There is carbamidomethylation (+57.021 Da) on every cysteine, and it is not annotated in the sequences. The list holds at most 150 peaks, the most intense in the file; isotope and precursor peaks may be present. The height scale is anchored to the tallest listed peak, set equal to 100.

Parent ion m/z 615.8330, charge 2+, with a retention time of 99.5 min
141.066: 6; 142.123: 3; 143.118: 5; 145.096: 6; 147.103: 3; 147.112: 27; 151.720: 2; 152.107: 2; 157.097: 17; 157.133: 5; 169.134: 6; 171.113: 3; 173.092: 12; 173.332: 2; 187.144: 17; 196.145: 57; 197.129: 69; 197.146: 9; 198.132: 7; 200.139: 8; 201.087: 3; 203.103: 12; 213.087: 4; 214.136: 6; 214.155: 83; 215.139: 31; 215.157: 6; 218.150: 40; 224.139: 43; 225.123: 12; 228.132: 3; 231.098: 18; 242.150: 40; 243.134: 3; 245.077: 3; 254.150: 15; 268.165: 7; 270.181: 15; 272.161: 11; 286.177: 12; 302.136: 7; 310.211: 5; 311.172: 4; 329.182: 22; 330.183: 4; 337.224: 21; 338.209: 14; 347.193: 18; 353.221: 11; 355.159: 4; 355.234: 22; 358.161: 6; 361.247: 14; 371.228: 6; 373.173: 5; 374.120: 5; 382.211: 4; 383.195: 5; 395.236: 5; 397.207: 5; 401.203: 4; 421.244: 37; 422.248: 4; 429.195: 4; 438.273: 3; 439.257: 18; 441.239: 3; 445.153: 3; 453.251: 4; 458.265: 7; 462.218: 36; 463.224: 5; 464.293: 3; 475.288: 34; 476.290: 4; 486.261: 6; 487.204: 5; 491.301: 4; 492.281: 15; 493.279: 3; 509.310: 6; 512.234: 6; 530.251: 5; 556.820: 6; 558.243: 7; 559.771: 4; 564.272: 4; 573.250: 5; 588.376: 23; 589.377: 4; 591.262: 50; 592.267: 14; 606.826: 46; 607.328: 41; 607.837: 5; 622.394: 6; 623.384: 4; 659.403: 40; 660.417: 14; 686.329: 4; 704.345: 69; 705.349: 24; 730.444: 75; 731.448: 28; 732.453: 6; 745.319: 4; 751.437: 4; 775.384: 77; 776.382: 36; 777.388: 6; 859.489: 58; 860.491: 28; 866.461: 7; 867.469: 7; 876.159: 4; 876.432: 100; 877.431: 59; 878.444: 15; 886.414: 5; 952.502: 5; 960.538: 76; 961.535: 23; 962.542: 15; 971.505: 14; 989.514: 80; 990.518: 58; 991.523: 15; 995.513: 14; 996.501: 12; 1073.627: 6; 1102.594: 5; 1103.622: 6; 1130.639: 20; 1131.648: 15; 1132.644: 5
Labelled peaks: 147.11 is y1 +K, 218.15 is y2 +A, 347.19 is y3 +E, 462.22 is y4 +D, 591.26 is y5 +E, 704.35 is y6 +L, 775.38 is y7 +A, 876.43 is y8 +T, 989.51 is y9 +L, 1102.59 is y10 +L, 242.15 is b2 +QL, 355.23 is b3 +L, 200.14 is y2-H2O, 329.18 is y3-H2O, 573.25 is y5-H2O, 686.33 is y6-H2O, 971.51 is y9-H2O, 224.14 is b2-H2O, 225.12 is b2-NH3, 337.22 is b3-H2O, 338.21 is b3-NH3, 438.27 is b4-H2O, 439.26 is b4-NH3, 509.31 is b5-H2O, 622.39 is b6-H2O, 751.44 is b7-H2O, 866.46 is b8-H2O, 995.51 is b9-H2O, 214.16 is a2, 606.83 is precursor-H2O²⁺, 145.10 is TA-CO internal, 173.09 is TA internal, 187.14 is LT-CO internal, 197.13 is LT-H2O internal, 201.09 is EA internal, 215.14 is LT internal, 243.13 is LE internal, 245.08 is ED internal, 268.17 is LTA-H2O internal, 286.18 is LTA internal, 358.16 is LED internal, 374.12 is EDE internal, 429.20 is ALED internal, 445.15 is EDEA internal, 487.20 is LEDE internal, 198.13 is LT-H2O internal+i, 215.16 is a2+i, 330.18 is y3-H2O+i, 463.22 is y4+i, 592.27 is y5+i, 607.33 is precursor-H2O²⁺+i, 705.35 is y6+i, 776.38 is y7+i, 777.39 is y7+2i, 867.47 is b8-H2O+i, 877.43 is y8+i, 990.52 is y9+i, 991.52 is y9+2i
Peptide matches:
#1 QLLTALEDEAK | very high, 99%
Chemical formula: C53H91N13O20
Precursor error: +0.9 ppm
Backbone bonds with an ion: 10 of 10
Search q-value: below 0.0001
From protein: Ribonuclease Y 1 (rny1, Q6MNQ3)
Protein positions: 159-169
Species: Bdellovibrio bacteriovorus
Observed mass: 1229.651 Da
Stretches of unproven order: none
Further peaks fit a co-eluting peptide: VGLTEAAINTLK (2+), giving 157.10 is b2, 270.18 is b3, 361.25 is y3, 371.23 is b4, 475.29 is y4, 659.40 is y6, 730.44 is y7, 859.49 is y8, 960.54 is y9, 1130.64 is y11

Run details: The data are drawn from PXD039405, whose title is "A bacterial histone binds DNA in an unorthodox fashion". Cleaved with trypsin. Fragmented using HCD.